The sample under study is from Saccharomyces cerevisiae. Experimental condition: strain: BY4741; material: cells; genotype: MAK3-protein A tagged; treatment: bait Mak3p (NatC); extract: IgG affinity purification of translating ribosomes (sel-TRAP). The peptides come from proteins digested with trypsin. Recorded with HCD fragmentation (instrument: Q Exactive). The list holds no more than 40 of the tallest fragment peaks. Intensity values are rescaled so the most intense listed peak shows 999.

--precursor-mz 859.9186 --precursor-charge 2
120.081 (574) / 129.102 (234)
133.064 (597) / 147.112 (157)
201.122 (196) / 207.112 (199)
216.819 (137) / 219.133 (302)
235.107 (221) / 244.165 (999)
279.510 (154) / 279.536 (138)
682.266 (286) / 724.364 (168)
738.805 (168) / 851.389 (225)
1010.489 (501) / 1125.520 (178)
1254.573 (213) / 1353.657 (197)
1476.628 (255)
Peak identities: y2 at 219.133, b6 at 724.364, b9 at 1010.489, b10 at 1125.520, b11 at 1254.573, b12 at 1353.657, y2-H2O at 201.122, prec-NH3 2+ at 851.389, FS-CO internal at 207.112, FS internal at 235.107, F immonium at 120.081
Suggested sequence: KAM(ox)YTLSAQDEVFSL (90%)
Modifications: oxidation on M3; Chemical formula: C76H119N17O26S; Bonds covered: 6 of 14; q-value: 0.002; Protein match: Small ribosomal subunit protein RACK1 (ASC1, P38011); Residues: 229-243; Species: Saccharomyces cerevisiae; Precursor neutral mass: 1717.823 Da; Termini: one end was not made by the enzyme; Residues whose order the peaks leave open: K1-L6, S7-Q9, S14-L15